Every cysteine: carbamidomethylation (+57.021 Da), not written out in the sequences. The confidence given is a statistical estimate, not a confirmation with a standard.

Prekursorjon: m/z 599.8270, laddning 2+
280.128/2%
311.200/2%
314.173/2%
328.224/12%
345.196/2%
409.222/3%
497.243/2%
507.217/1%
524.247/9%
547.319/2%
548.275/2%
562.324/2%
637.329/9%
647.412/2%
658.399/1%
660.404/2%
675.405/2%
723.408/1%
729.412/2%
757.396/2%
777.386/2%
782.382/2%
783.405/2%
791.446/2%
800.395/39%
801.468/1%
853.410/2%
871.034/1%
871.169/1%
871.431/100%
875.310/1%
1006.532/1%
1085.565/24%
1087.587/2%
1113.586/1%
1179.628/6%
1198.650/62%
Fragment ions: 409.222: y3 +SFR, 524.247: y4 +D, 637.329: y5 +I, 800.395: y6 +Y, 871.431: y7 +A, 1085.565: y8 +K(hib), 328.224: b2 +IK(hib), 562.324: b4 +AY, 675.405: b5 +I, 507.217: y4-NH3, 782.382: y6-H2O, 311.200: b2-NH3, 1006.532: b8-H2O, 647.412: a5, 1198.650: parent
Putative IDs:
- IK(hib)AYIDSFR [0.90]
Modifications: hydroxyisobutyrylation on K2 | Chemical formula: C56H87N13O16 | Error: +0.1 ppm | Bond coverage: 6 of 8 | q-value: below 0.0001 | Protein's organism: Mus musculus | Order not shown by the fragments: S7-R9

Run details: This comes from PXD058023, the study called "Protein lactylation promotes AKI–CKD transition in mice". The sample was obtained from Mus musculus. The sample: material: kidney. Protein cleavage by trypsin. Data were collected on timsTOF Pro. Fragments with a clear isotope pattern were recalculated as singly charged ions.